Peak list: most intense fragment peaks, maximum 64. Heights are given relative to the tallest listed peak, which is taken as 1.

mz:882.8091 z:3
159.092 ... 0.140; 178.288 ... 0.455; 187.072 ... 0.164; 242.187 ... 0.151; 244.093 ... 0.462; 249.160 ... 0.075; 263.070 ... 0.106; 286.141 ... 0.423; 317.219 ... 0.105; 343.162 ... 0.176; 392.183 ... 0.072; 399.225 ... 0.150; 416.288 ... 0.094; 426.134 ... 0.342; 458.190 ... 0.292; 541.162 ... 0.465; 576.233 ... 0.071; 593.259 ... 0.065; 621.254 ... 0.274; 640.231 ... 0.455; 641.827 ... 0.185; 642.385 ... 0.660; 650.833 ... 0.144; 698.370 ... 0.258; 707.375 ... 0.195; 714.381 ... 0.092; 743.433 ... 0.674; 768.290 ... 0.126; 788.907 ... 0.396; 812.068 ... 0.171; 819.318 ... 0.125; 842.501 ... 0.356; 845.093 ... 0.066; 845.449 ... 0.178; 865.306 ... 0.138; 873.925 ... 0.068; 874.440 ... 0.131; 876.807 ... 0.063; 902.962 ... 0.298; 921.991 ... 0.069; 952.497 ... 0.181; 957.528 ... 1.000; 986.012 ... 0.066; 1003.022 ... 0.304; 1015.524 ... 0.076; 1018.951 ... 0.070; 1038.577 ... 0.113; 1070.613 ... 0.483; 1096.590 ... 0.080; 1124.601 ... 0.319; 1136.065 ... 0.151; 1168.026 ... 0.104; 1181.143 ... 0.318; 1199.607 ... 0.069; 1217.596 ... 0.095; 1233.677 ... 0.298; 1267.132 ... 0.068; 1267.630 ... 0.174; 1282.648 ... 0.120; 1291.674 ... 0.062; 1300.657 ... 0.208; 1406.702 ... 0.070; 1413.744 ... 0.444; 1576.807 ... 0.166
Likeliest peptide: DAVLGDFRPDLTLYLDVTPEVGLK (confident)
PTMs: none | Elemental formula: C121H192N28O38 | Bond coverage: 15 of 23 | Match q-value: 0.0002 | Organism: Escherichia coli | Observed mass: 2645.405 Da | Order not fixed by the main ion series: D1-A2, G5-D6, F7-R8, P9-L11, P19-E20, G22-K24
What each peak is:
  317.219 y3
  416.288 y4
  642.385 y6
  743.433 y7
  842.501 y8
  957.528 y9
  1070.613 y10
  1233.677 y11
  1038.577 y18++
  1124.601 y20++
  1181.143 y21++
  187.072 b2
  286.141 b3
  399.225 b4
  874.440 b8
  1199.607 b11
  1300.657 b12
  650.833 b12++
  1413.744 b13
  707.375 b13++
  1576.807 b14
  788.907 b14++
  845.449 b15++
  902.962 b16++
  952.497 b17++
  1003.022 b18++
  242.187 y2-H2O
  1282.648 b12-H2O
  641.827 b12-H2O++
  698.370 b13-H2O++
  876.807 precursor-H2O+++
  392.183 internal YLD

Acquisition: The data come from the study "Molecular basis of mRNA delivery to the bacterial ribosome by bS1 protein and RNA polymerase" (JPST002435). The sample was obtained from Escherichia coli. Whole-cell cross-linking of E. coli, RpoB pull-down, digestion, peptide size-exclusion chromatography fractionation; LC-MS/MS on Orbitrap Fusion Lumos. Recorded for this sample: fraction: peptide SEC fraction 6. The protein sample was treated with trypsin for digestion. MS instrument: Orbitrap Fusion Lumos | fragmentation: HCD.